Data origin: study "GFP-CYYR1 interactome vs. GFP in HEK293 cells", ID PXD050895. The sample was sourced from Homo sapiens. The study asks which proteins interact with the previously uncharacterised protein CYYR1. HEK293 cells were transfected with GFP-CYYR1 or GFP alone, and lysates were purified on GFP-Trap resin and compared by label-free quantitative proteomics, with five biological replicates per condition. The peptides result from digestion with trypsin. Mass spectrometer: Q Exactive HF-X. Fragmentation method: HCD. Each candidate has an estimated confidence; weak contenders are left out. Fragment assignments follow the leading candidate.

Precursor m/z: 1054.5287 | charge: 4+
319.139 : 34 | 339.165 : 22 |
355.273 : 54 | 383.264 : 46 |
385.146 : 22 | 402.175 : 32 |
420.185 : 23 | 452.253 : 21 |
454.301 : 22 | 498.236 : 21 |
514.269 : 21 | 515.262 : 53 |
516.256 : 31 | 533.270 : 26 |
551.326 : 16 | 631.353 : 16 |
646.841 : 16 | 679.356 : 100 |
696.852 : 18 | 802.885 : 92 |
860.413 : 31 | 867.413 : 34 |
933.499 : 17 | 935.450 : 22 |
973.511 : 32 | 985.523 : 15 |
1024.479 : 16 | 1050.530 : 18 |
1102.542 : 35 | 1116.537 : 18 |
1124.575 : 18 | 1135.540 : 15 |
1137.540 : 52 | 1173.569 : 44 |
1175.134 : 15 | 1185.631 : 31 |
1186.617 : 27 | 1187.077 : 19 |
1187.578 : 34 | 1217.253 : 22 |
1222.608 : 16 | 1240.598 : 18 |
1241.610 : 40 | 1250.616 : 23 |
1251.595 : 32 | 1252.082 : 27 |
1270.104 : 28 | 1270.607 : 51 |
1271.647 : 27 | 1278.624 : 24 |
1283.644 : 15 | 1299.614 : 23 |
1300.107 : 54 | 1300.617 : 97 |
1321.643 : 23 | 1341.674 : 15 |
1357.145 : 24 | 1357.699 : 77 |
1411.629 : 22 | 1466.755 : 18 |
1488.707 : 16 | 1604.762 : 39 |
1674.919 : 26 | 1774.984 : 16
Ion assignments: y5 = 631.353 | y8 +NDI = 973.511 | y10 +NY = 1250.616 | y11 +A = 1321.643 | y12^2+ +A = 696.852 | y14 +PD = 1604.762 | y14^2+ = 802.885 | y15^2+ +D = 860.413 | y18^2+ +NVD = 1024.479 | y20^2+ +AI = 1116.537 | y22^2+ +VI = 1222.608 | y30^3+ = 1135.540 | y33^3+ +AMI = 1240.598 | b4 = 383.264 | a4 = 355.273
Sequence: VLGILAMIDEGETDWKVIAINVDDPDAANYNDINDVKR, probability 90%
PTMs: none | Molecular formula: C184H292N48O63S | Theoretical neutral mass: 4214.0842 Da | Protein: Inorganic pyrophosphatase (PPA1, Q15181) | Position in protein: 140-177 | Taxon: Homo sapiens | Order taken from the database: V1-I4, A6-I8, D9-K16, V17-I18, A19-I20, N21-D23, P25-D26, N29-Y30, N31-I33, N34-R38